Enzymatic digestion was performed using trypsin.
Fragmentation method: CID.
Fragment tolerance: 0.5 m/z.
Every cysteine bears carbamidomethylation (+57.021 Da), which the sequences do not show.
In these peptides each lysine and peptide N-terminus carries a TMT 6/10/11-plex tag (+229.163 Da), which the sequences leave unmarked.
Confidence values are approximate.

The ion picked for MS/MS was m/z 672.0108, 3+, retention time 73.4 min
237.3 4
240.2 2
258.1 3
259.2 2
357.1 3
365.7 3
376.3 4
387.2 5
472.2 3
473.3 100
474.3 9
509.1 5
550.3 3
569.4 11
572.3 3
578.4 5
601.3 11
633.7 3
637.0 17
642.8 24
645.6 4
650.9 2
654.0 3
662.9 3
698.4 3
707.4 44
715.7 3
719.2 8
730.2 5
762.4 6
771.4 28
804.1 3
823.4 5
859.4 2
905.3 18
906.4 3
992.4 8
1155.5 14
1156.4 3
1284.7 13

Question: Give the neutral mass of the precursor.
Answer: 2013.011 Da, found by subtracting 1.00728 from the m/z and multiplying the difference by 3.

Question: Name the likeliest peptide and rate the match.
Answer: VNEFGESYEEQPK
Probability: 99%

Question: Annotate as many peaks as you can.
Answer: 473.3 is y2 | 707.4 is b10^2+ | 771.4 is b11^2+ | 642.8 is b9^2+ | 905.3 is b6 | 1155.5 is b8 | 1284.7 is b9 | 569.4 is b8-H2O^2+ | 601.3 is y3 | 474.3 is y2 iso1 | 719.2 is b4 | 992.4 is b7 | 762.4 is b11-H2O^2+ | 730.2 is y4 | 578.4 is b8^2+ | 376.3 is y1 | 237.3 is y2^2+ | 906.4 is b6 iso1 | 572.3 is b3 | 1156.4 is b8 iso1 | 698.4 is b10-H2O^2+ | 633.7 is b9-H2O^2+ | 365.7 is y4^2+ | 859.4 is y5

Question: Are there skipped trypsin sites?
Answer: Missed sites: 0.

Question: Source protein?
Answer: Lipid scramblase CLPTM1L (Clptm1l, Q8BXA5), residues 521 to 533.

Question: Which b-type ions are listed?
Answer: b3, b4, b6, b7, b8, b9, b10 and b11.